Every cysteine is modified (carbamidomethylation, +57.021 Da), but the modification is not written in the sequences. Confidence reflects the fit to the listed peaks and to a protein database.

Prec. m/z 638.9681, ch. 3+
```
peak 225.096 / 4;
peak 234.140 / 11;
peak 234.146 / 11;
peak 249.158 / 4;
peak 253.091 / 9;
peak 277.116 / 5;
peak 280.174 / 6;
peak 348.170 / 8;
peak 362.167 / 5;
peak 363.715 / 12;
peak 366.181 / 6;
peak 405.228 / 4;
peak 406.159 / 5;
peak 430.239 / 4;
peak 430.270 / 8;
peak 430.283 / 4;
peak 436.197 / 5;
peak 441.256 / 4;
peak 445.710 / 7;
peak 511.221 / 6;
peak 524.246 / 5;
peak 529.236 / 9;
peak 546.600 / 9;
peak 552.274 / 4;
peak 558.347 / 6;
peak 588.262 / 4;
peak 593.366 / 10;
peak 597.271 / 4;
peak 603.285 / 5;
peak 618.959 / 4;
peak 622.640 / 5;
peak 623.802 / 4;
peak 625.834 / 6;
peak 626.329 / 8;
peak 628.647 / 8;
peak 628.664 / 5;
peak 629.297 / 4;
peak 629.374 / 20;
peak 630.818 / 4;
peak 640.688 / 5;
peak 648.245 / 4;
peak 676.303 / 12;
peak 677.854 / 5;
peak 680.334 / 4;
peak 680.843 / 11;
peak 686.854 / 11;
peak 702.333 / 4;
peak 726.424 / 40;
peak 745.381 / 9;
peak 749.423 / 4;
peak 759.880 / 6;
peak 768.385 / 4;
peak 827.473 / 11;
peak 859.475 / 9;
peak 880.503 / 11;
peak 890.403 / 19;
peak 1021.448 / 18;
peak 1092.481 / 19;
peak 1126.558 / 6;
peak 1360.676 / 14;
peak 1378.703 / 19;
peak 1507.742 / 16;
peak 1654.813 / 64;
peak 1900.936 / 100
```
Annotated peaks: 234.146 [y2 +SK], 593.366 [y5 +LFV], 859.475 [y7 +HE], 430.239 [y7(2+)], 1378.703 [y11], 1507.742 [y12 +E], 1654.813 [y13 +F], 552.274 [y13(3+)], 1360.676 [y11-H2O], 680.843 [y11-H2O(2+)], 745.381 [y12-H2O(2+)], 648.245 [b5-H2O], 406.159 [FEE internal]
Peptide matches: {"EMFEELYNHELFVSK": "90%"}
Modified residues: none
Formula: C88H127N19O27S
Calculated mass: 1913.8870 Da
Precursor error: -2.3 ppm
Intensity explained: 27%
Backbone bonds with an ion: 6 of 14
Protein match: Ferritin (SAMN05444388_10861, A0A1M6PDM1)
Species: Flavobacterium johnsoniae
Residues whose order the peaks leave open: E1-M2, E5-N8, H9-E10, L11-V13, S14-K15

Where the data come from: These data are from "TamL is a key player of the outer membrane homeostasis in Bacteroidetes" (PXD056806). The origin of the sample is Flavobacterium johnsoniae. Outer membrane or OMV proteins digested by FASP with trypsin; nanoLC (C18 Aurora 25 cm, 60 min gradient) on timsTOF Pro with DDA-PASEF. Sample conditions: medium: CYE medium. Digestion of the proteins employed trypsin. The instrument used was timsTOF Pro.